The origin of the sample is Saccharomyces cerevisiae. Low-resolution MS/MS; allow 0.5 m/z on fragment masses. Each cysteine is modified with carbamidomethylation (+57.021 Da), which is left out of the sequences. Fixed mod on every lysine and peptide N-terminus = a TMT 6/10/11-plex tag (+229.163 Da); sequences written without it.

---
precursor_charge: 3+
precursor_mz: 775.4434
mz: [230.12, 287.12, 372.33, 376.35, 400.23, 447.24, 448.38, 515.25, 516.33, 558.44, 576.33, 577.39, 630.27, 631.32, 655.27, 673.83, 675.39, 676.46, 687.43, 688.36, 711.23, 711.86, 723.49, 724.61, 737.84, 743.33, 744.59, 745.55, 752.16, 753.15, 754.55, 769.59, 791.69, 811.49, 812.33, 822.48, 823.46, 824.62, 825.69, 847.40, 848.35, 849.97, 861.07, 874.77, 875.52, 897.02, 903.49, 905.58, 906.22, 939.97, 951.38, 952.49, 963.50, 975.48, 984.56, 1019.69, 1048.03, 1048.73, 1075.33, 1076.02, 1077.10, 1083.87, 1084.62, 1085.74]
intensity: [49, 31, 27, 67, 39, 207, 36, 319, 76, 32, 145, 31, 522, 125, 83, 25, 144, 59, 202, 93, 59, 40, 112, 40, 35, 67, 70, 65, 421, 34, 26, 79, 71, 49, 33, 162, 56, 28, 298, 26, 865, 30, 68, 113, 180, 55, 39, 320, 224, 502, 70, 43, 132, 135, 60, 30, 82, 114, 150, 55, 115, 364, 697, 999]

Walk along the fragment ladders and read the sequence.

The neutral mass calculated from the precursor m/z 775.4434 and charge 3+ is 2323.308 Da.

y ladder, starting at 19.018 for water plus a proton, read from the C-terminus:
y1 376.35: +357.33 = K(+229.16)
y2 447.24: +70.89 = A
y3 576.33: +129.09 = E
y4 675.39: +99.06 = V
y5 822.48: +147.09 = F
Interval from the last y ion to the full peptide (MH+): 1501.84 = a stretch that the mass alone does not identify

Reading from the N-terminal end, the b series starts at a proton (1.007):
b1 287.12: +286.11 = G with the terminal +229.16
b2 400.23: +113.11 = L/I
b3 515.25: +115.02 = D
b4 630.27: +115.02 = D
b5 743.33: +113.06 = L/I
b6 903.49: +160.16 = C(+57.02)

The complement of y 822.48 lies 599.35 from b 903.49: a stretch that the mass alone does not identify

These singly charged ions give only part of the sequence: GLDDLC<gap 599.35>FVEAK. Leu and Ile weigh the same, so both are written L.

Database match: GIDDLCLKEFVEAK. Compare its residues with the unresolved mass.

599.35 = LK[TMT6plex]E (calculated 599.385)
Total: 2323.307 Da calculated, 2323.308 Da from the precursor.

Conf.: very high, 99%
Peaks accounted for:
* 287.12 = b(1)
* 376.35 = y(1)
* 400.23 = b(2)
* 447.24 = y(2)
* 448.38 = y(2) M+1
* 515.25 = b(3)
* 516.33 = b(3) M+1
* 576.33 = y(3)
* 577.39 = y(3) M+1
* 630.27 = b(4)
* 631.32 = b(4) M+1
* 655.27 = y(7) 2+
* 675.39 = y(4)
* 676.46 = y(4) M+1
* 687.43 = b(8) 2+
* 743.33 = b(5)
* 752.16 = b(9) 2+
* 822.48 = y(5)
* 823.46 = y(5) M+1
* 825.69 = b(10) 2+
* 848.35 = y(10) 2+
* 874.77 = b(11) 2+
* 903.49 = b(6)
* 905.58 = y(11) 2+
* 939.97 = b(12) 2+
* 963.50 = y(12) 2+
* 975.48 = b(13) 2+
* 1019.69 = y(13) 2+